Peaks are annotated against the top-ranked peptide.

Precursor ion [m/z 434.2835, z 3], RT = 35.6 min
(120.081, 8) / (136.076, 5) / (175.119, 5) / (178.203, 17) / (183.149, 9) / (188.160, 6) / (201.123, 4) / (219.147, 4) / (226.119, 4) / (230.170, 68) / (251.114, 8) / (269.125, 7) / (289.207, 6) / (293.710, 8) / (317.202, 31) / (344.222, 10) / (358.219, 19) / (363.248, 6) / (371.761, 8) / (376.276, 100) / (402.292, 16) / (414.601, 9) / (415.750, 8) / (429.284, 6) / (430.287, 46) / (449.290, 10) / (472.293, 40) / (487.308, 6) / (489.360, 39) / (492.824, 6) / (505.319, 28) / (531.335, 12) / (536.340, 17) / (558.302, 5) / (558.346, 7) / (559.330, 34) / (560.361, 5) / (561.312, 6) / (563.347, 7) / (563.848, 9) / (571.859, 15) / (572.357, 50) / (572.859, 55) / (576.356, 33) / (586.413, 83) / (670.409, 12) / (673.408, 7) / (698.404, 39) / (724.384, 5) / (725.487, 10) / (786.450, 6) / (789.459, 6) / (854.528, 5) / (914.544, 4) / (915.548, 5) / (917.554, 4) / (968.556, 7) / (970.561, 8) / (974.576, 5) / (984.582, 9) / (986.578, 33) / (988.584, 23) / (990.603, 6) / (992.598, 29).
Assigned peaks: y1 +K[TMT6plex] 376.276, y2 +L 489.360, y3 +P 586.413, y3++ 293.710, y4++ +R 371.761, y6++ +IE 492.824, b1 +[TMT6plex]-S 317.202, b2 +I 430.287, b3 +E 559.330, b4++ +R 358.219, y4-NH3 725.487, y4-NH3++ 363.248, y5-NH3 854.528, b4-NH3 698.404, a1 289.207, a2 402.292, a3 531.335, cleaved tag 230.170
First choice: [TMT6plex]-SIERPLK[TMT6plex] - 99%
Formula: C53[13C]8H107N13[15N]2O15
Theoretical neutral mass: 1299.8280 Da
Precursor mass error: +0.5 ppm
Matched intensity: 48%
Bond coverage: 6 of 6

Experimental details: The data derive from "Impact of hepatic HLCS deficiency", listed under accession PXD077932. Taxonomy: Mus musculus. Conditions of this sample: run type: fraction series; material: liver; genotype: Hlcs floxed; time: 24 h fasted; tmt mix: eGFP-injected control and iCre-injected Hlcs liver knockout; fraction: 6. Protein cleavage by trypsin. Instrument: Orbitrap Fusion Lumos, HCD.